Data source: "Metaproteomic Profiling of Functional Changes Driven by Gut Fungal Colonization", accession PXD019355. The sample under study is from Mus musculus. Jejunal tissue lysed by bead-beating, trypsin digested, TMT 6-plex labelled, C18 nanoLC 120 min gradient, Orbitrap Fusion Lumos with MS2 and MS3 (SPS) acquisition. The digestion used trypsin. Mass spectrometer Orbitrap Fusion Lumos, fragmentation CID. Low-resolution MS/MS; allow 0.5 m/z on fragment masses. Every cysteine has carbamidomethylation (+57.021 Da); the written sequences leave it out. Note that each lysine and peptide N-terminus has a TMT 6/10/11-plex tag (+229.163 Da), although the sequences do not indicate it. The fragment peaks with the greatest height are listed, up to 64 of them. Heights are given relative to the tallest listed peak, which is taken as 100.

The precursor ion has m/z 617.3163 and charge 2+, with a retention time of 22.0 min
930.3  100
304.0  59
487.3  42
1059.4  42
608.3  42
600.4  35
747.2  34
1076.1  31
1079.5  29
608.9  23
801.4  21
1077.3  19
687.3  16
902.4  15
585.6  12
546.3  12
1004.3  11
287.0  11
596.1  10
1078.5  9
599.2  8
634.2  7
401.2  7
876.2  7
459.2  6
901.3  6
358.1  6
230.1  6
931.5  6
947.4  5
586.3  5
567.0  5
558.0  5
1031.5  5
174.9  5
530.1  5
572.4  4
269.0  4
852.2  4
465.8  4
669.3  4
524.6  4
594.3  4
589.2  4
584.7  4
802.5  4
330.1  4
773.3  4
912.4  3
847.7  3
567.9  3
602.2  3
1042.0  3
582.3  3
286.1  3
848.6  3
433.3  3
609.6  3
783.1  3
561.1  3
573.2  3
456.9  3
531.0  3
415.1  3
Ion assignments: y1 +R (174.9), y2 +E (304.0), y5 +SNE (634.2), y6 +L (747.2), y7 +E (876.2), y8 +A (947.4), b2 +GA (358.1), b3 +E (487.3), b4 +L (600.4), b5 +S (687.3), b6 +N (801.4), b7 +E (930.3), b8 +E (1059.4), y2-18 (286.1), y3-18 (415.1), y4-17 (530.1), b4-18 (582.3), b5-18 (669.3), b7-18 (912.4), a2 (330.1), a3 (459.2), a6 (773.3), a7 (902.4), b1 or y2-17 (287.0), precursor-18(2+) (608.3), b6 M+1 (802.5), b7 M+1 (931.5)
Sequence: GAELSNEER 99%
PTMs: only the fixed ones; Formula: C47[13C]4H85N14[15N]O20; Explained intensity: 64%; Bond coverage: 8 of 8; Measured neutral mass: 1232.618 Da; Specificity: one end was not made by the enzyme; Order not shown by the fragments: none